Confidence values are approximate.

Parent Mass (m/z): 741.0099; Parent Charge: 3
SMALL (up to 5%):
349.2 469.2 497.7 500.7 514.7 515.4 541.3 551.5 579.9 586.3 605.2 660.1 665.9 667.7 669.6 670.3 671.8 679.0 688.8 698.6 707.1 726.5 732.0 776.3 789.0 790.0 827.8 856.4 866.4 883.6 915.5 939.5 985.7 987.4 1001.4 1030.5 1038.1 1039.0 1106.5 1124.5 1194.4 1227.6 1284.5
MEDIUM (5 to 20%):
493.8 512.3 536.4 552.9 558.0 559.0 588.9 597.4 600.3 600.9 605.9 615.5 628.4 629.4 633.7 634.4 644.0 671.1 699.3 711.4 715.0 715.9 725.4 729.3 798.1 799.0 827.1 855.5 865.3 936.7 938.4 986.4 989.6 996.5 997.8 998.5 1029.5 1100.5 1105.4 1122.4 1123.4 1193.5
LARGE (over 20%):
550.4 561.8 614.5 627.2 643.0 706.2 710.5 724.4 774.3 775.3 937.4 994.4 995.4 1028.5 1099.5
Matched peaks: 512.3 y4, 627.2 y5 +D, 774.3 y6 +F, 937.4 y7 +Y, 1122.4 y9 +QG, 561.8 y9²⁺, 1193.5 y10 +A, 597.4 y10²⁺, 997.8 y17²⁺, 865.3 b8, 1028.5 b9 +Y, 514.7 b9²⁺, 1099.5 b10 +A, 550.4 b10²⁺, 1227.6 b11 +Q, 614.5 b11²⁺, 1284.5 b12 +G, 643.0 b12²⁺, 724.4 b13²⁺ +Y, 798.1 b14²⁺ +F, 855.5 b15²⁺ +D, 1038.1 b18²⁺ +YDS, 552.9 y9-H2O²⁺, 994.4 y8 or b17²⁺, 628.4 y5 isotope, 775.3 y6 isotope, 866.4 b8 isotope, 938.4 y7 isotope, 1029.5 b9 isotope, 1100.5 b10 isotope, 1123.4 y9 isotope, 1194.4 y10 isotope
Rank 1: IIGDHTDLYAQGYFDYDSK
Assignment confidence: confident, 99%
Lower-ranked matches: none found
Modified residues: none | Molecular formula: C101H141N23O34 | Mass error: +3.0 ppm | Bonds covered: 10 of 18 | Protein match: Pyruvate:ferredoxin oxidoreductase (nifJ, A0AAC9W427) | Residues whose order the peaks leave open: G3-L8, Y16-S18

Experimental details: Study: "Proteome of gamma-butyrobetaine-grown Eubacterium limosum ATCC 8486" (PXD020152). The sample derives from Eubacterium limosum. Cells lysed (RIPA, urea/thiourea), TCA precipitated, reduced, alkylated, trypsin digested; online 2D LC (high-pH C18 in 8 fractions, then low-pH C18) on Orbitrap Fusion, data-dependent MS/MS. Sample conditions: strain: ATCC 8486; genome: CP019962.1; material: cells; treatment: gamma-butyrobetaine as growth substrate; dose: 50 mM; medium: defined anaerobic low salt medium. The enzyme used for digestion was trypsin. These spectra were measured on Orbitrap Fusion. Expect fragment mass errors of up to 0.5 m/z.